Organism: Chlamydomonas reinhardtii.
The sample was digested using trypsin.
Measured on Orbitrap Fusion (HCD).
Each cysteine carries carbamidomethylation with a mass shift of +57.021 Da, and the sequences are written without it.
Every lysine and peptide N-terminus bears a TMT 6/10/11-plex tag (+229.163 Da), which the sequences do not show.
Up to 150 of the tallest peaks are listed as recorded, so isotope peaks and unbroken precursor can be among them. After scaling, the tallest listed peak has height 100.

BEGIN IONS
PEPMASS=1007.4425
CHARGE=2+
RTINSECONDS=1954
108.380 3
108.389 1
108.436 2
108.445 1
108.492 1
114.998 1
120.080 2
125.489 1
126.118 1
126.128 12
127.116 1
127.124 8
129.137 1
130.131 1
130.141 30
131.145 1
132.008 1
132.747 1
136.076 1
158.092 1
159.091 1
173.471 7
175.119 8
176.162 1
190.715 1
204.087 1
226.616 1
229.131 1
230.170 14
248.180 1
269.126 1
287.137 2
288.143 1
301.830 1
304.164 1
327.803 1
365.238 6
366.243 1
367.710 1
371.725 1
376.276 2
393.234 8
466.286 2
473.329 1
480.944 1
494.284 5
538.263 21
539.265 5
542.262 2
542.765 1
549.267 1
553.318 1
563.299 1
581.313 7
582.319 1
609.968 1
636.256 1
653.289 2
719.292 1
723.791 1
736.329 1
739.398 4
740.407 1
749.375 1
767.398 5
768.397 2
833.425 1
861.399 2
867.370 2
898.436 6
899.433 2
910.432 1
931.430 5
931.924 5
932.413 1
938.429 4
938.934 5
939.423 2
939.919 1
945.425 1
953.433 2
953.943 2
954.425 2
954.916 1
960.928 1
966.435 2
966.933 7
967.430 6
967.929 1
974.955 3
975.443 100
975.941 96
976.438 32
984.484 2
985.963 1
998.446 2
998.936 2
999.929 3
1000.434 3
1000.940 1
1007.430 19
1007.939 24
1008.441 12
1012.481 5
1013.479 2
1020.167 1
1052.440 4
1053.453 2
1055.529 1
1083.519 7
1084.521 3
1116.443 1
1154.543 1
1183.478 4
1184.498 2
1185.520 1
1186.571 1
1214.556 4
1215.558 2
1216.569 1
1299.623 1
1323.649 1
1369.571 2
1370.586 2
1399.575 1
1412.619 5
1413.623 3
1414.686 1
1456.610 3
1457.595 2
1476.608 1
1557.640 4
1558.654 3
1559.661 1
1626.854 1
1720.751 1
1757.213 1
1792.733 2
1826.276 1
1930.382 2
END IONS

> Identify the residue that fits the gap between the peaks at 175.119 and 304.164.
Difference 129.045, in line with glutamate (E) (residue mass 129.043).

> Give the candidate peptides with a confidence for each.
YTSWMNAMM(ox)DSFER - 0.90; alternatively YTSWMNAM(ox)MDSFER - 0.05
Localization is not certain.

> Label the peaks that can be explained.
Imm-F = 120.080, reporter = 126.118, reporter = 126.128, reporter = 127.124, reporter = 129.137, reporter = 130.131, reporter = 130.141, reporter = 131.145, Imm-Y = 136.076, y1-NH3 = 158.092, Imm-W = 159.091, y1 = 175.119, intact tag = 230.170, y2-NH3 = 287.137, y2 = 304.164, a1 = 365.238, a1 isotope = 366.243, b1 = 393.234, a2 = 466.286, b2 = 494.284, y4 = 538.263, y4 isotope = 539.265, a3 = 553.318, b3-H2O = 563.299, b3 = 581.313, b3 isotope = 582.319, y5-NH3 = 636.256, y5 = 653.289, y6-CH4SO = 736.329, a4 = 739.398, a4 isotope = 740.407, b4-H2O = 749.375, b4 = 767.398, b4 isotope = 768.397, y7-CH4SO = 867.370, b5 = 898.436, b5 isotope = 899.433, parent-CH4SO++ = 975.443, parent-CH4SO++ isotope = 975.941, parent-CH4SO++ 2nd isotope = 976.438, a6 = 984.484, parent-H2O++ = 998.446, b6 = 1012.481, b6 isotope = 1013.479, b7 = 1083.519, b7 isotope = 1084.521, y9 = 1116.443, b8 = 1214.556, b8 isotope = 1215.558, b8 2nd isotope = 1216.569, y11-CH4SO = 1369.571, b10-CH4SO = 1412.619, b10-CH4SO isotope = 1413.623, y12-CH4SO = 1456.610, b10 = 1476.608, y13-CH4SO = 1557.640, y13-CH4SO isotope = 1558.654, y13-CH4SO 2nd isotope = 1559.661

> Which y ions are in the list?
y1, y2, y4, y5 and y9.

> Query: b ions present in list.
b1, b2, b3, b4, b5, b6, b7, b8 and b10.

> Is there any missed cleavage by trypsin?
No site was missed.

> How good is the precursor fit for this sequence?
m/z calculated: 1007.4389. Resulting error: +3.5 ppm.